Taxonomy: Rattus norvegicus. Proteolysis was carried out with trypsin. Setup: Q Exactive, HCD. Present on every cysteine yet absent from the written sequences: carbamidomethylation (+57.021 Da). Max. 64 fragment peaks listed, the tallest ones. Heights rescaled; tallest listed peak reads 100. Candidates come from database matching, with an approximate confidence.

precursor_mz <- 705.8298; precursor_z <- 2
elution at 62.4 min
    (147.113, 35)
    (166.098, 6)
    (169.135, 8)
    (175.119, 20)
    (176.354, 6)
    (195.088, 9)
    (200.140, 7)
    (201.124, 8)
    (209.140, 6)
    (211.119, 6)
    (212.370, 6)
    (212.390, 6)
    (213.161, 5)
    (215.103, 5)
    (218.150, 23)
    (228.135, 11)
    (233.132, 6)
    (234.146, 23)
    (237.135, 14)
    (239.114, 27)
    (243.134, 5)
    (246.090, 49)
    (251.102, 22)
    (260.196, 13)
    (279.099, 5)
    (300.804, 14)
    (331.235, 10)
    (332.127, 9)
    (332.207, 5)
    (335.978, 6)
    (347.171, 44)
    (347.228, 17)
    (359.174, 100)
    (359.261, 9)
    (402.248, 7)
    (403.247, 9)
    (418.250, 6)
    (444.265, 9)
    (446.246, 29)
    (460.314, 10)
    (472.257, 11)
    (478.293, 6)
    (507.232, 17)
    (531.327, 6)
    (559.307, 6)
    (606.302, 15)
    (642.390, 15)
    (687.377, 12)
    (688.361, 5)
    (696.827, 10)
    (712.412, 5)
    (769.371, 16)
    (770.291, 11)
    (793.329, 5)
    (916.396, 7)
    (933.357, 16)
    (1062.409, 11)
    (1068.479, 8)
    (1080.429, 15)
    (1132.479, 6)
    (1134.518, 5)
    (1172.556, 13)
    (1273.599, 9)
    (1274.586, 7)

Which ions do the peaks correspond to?
147.113 y(1); 239.114 b(2); 218.150 y(2); 933.357 b(8); 1080.429 b(9); 1172.556 y(10); 1062.409 b(9)-H2O; 770.291 b(7); 696.827 parent-H2O++; 331.235 y(3); 1273.599 y(11); 201.124 y(2)-NH3; 1068.479 y(9)-NH3; 200.140 y(2)-H2O; 211.119 a(2); 712.412 y(6)

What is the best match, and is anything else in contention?
HTSEDEAYFIAK (prob. 99%)

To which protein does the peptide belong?
FERM, ARHGEF and pleckstrin domain-containing protein 2 (Farp2, D3ZFK8), residues 532 to 543.

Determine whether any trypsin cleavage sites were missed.
Missed sites: 0.